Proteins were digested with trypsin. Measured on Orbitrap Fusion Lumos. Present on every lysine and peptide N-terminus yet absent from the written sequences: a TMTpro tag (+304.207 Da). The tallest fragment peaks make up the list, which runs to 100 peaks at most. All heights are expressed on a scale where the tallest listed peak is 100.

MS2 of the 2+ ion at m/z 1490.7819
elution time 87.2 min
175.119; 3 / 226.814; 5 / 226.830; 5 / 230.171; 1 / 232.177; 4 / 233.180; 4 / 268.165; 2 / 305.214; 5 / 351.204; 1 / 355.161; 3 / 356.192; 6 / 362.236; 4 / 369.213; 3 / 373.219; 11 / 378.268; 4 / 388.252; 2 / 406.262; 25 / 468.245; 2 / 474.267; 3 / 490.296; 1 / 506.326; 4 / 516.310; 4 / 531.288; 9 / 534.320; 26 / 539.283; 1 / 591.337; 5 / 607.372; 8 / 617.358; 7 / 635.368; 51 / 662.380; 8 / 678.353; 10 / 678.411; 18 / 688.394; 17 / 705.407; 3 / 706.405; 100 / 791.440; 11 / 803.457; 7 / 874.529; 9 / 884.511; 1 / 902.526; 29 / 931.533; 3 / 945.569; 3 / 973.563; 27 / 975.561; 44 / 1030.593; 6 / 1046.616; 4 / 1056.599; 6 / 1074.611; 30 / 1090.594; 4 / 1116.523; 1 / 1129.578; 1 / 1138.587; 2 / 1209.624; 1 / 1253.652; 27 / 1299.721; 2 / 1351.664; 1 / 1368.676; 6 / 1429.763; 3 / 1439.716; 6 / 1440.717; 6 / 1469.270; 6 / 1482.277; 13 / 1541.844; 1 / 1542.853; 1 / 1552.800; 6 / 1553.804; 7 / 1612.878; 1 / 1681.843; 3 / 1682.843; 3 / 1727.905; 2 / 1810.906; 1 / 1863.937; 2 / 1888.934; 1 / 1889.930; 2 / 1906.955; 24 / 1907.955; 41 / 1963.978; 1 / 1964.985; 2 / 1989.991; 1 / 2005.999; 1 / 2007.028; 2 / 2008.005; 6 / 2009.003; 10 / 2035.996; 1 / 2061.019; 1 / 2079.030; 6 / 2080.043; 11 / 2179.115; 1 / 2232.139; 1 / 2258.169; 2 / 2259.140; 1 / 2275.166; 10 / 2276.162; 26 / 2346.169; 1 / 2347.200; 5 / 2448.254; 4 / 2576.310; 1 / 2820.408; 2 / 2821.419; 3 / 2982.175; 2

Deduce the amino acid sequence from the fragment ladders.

Precursor (2+) at m/z 1490.7819: neutral mass 2979.549 Da.

y ions in order from the C-terminus, measured from water plus a proton (19.018):
y1 175.119: +156.101 = R
y3 373.219: +198.100 = a gap that could be P + T
y4 474.267: +101.048 = T
y5 531.288: +57.021 = G
y6 678.353: +147.065 = F
y7 791.440: +113.087 = L/I
y9 975.561: +184.121 = a gap that could be A + L/I
y10 1090.594: +115.033 = D
y11 1253.652: +163.058 = Y
y12 1368.676: +115.024 = D
y13 1439.716: +71.040 = A
y14 1552.800: +113.084 = L/I
y15 1681.843: +129.043 = E
y17 1906.955: +225.112 = a gap that could be P + Q
y18 2008.005: +101.050 = T
y19 2079.030: +71.025 = A
y21 2275.166: +196.136 = a gap that could be P + V
Mass difference, last y ion to MH+: 705.39 = an unread stretch

The b-ion series, read from the N-terminus, with a start of 1.007 (one proton):
b1 406.262: +405.255 = T with the terminal +304.21
b2 534.320: +128.058 = Q
b3 635.368: +101.048 = T
b4 706.405: +71.037 = A
b5 803.457: +97.052 = P
b6 902.526: +99.069 = V
b7 973.563: +71.037 = A
b8 1074.611: +101.048 = T
b10 1299.721: +225.110 = a gap that could be P + Q
b12 1541.844: +242.123 = a gap that could be E + L/I
b13 1612.878: +71.034 = A
b14 1727.905: +115.027 = D
b16 2005.999: +278.094 = a gap that could be D + Y, or F + M, or M + M(+15.99)

Putting the steps together: TQTAPVAT{225.110}ELADYD{184.121}LFGT{198.100}R. This is not a full sequence. Any L could be I.

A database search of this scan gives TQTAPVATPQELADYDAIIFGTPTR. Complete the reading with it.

225.110 = PQ (calculated 225.111)
184.121 = AI (calculated 184.121)
198.100 = PT (calculated 198.100)
Peptide mass: 2979.551 Da (calculated).

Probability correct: 0.99
Ions assigned:
y1	175.119
int APV	268.165
cleaved tag	305.214
int PQE	355.161
y3-NH3	356.192
int TAPV	369.213
y3	373.219
a1	378.268
b1	406.262
int PQEL	468.245
y4	474.267
a2	506.326
b2-H2O	516.310
y5	531.288
b2	534.320
int PQELA	539.283
a3	607.372
b3-H2O	617.358
b3	635.368
y6	678.353
a4	678.411
b4-H2O	688.394
b4	706.405
y7	791.440
b5	803.457
a6	874.529
b6-H2O	884.511
b6	902.526
a7	945.569
b7	973.563
y9	975.561
a8	1046.616
b8-H2O	1056.599
b8	1074.611
y10	1090.594
y21-NH3++	1129.578
y11	1253.652
b10	1299.721
y12	1368.676
y13	1439.716
y13 M+1	1440.717
precursor-NH3++	1482.277
b12	1541.844
b12 M+1	1542.853
y14	1552.800
y14 M+1	1553.804
b13	1612.878
y15	1681.843
y15 M+1	1682.843
b14	1727.905
y17-H2O	1888.934
y17-NH3	1889.930
y17	1906.955
y17 M+1	1907.955
y18-H2O	1989.991
b16	2005.999
y18	2008.005
y18 M+1	2009.003
y19-H2O	2061.019
y19	2079.030
y19 M+1	2080.043
y21	2275.166
y21 M+1	2276.162